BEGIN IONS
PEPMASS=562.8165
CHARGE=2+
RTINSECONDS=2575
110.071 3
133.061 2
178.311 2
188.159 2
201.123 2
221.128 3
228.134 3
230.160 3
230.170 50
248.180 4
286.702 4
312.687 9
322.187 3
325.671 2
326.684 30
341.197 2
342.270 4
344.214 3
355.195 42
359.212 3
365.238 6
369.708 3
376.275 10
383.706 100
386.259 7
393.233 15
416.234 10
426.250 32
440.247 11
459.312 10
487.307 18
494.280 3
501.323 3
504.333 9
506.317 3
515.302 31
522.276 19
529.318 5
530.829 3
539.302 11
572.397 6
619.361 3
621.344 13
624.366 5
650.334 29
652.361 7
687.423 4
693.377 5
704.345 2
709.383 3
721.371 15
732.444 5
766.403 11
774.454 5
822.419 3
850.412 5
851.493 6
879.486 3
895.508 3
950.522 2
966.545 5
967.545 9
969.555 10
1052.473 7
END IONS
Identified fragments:
- immonium H, 110.07
- y1, 133.06
- y2-H2O, 228.13
- tag ion, 230.17
- b4²⁺, 326.68
- b5²⁺, 355.20
- b1, 359.21
- b6²⁺, 383.71
- b2, 416.23
- b7²⁺, 440.25
- a3, 487.31
- b3, 515.30
- a4, 624.37
- b4, 652.36
- b5, 709.38
- b6, 766.40
- a7, 851.49
- b7, 879.49
Assignment: (tmt)-EGVHGGLIN (99%)
PTMs: a TMT 6/10/11-plex tag on the N-terminus | Molecular formula: C46[13C]4H82N13[15N]O15 | Theoretical neutral mass: 1123.6189 Da | Error: -0.4 ppm | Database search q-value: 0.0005 | Source protein: Profilin-1 (Pfn1, P62962) | Observed mass: 1123.618 Da | Order taken from the database: none

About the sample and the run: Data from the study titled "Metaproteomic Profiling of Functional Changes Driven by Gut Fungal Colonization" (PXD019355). Origin (species): Mus musculus. Experimental condition: material: jejunal tissue. Proteolysis: trypsin. For these measurements the instrument was Orbitrap Fusion Lumos and fragmentation was done by HCD.